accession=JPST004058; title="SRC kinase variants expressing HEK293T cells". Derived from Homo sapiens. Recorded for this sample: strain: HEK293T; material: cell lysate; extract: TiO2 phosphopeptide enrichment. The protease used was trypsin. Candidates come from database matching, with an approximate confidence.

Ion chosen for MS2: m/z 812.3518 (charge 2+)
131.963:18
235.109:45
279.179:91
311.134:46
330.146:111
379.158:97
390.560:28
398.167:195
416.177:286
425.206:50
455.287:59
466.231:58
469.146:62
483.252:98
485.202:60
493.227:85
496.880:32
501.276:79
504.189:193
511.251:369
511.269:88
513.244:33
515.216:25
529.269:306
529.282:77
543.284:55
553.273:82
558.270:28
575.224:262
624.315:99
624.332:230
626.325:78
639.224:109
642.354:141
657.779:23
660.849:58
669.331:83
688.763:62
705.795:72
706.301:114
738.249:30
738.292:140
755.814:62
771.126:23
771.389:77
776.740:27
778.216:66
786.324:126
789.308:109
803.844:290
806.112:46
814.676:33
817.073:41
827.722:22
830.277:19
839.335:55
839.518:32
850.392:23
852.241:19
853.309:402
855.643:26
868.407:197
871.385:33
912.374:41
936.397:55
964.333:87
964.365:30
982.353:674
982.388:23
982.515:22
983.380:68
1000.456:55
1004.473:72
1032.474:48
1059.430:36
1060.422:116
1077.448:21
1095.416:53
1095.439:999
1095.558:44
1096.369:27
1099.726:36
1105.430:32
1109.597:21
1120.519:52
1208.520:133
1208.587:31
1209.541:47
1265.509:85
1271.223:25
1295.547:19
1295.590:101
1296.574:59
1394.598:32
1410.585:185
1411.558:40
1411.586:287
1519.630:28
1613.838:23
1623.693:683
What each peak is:
504.189	y3
575.224	y4
738.292	y5
853.309	y6
982.353	y7
1095.439	y8
1208.520	y9
1295.547	y10
1410.585	y11
705.795	y11²⁺
416.177	b4
529.269	b5
642.354	b6
771.389	b7
1120.519	b10
964.333	y7-H2O
1077.448	y8-H2O
311.134	b3-H2O
398.167	b4-H2O
511.251	b5-H2O
624.332	b6-H2O
868.407	b8-H2O
803.844	p-NH3²⁺
1623.693	p
235.109	internal YA
706.301	y11²⁺ 13C
1411.586	y11 13C
Possible identities:
* NVDSILEDYANY[Phospho]K [99%]
Molecular formula: C68H103N16O28P; Bonds covered: 9 of 12; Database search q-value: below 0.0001; Source protein: Mortality factor 4-like protein 1 (MORF4L1, Q9UBU8); Location: 228-240; Species: Homo sapiens; Precursor neutral mass: 1622.689 Da; Residues whose order the peaks leave open: N1-V2, N11-K13